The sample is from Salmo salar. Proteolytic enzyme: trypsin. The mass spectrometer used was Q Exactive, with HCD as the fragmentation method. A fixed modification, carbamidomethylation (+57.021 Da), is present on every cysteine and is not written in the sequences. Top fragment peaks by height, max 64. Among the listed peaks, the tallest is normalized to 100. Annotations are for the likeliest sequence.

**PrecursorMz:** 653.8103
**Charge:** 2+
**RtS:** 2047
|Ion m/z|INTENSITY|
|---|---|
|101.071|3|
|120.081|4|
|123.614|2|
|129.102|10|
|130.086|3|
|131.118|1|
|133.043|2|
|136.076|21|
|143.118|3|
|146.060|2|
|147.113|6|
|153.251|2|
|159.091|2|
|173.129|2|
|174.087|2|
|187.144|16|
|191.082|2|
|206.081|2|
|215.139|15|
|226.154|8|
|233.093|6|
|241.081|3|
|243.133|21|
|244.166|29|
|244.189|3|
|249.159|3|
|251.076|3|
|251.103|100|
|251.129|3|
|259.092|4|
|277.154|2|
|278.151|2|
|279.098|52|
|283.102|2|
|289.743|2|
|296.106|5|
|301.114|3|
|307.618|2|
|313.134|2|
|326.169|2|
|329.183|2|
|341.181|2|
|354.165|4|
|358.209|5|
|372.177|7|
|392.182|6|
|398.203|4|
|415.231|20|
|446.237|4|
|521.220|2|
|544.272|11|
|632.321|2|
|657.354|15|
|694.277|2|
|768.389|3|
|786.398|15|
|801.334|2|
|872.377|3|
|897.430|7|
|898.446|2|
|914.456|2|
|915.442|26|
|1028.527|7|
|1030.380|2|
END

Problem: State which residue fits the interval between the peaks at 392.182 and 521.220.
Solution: Here the gap is 129.038, a match for glutamate (E) with its residue mass of 129.043.

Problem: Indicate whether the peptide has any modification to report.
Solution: Yes, record deamidation on Q7.

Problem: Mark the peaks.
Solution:
- 147.11: y1 +K
- 244.17: y2 +P
- 358.21: y3 +N
- 415.23: y4 +G
- 544.27: y5 +Q[Deamidated]
- 657.35: y6 +L
- 329.18: y6²⁺
- 786.40: y7 +E
- 915.44: y8 +E
- 1028.53: y9 +I
- 279.10: b2 +DY
- 392.18: b3 +I
- 521.22: b4 +E
- 129.10: y1-H2O
- 130.09: y1-NH3
- 226.15: y2-H2O
- 341.18: y3-NH3
- 398.20: y4-NH3
- 768.39: y7-H2O
- 897.43: y8-H2O
- 251.10: a2
- 215.14: int IE-CO
- 241.08: int EE-H2O
- 243.13: int IE
- 249.16: int YI-CO
- 259.09: int EE
- 277.15: int YI
- 301.11: int Q[Deamidated]GN
- 354.17: int IEE-H2O
- 372.18: int IEE
- 136.08: Y immonium

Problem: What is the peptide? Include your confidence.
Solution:
#1 DYIEELQ[Deamidated]GNPK [99%]

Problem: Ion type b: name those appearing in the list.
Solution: b2, b3 and b4.

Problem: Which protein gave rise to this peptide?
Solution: Apolipoprotein A-II (LOC106605687, A0A1S3RYP1), residues 114 to 124; the same sequence is also encoded elsewhere (other genes: 1).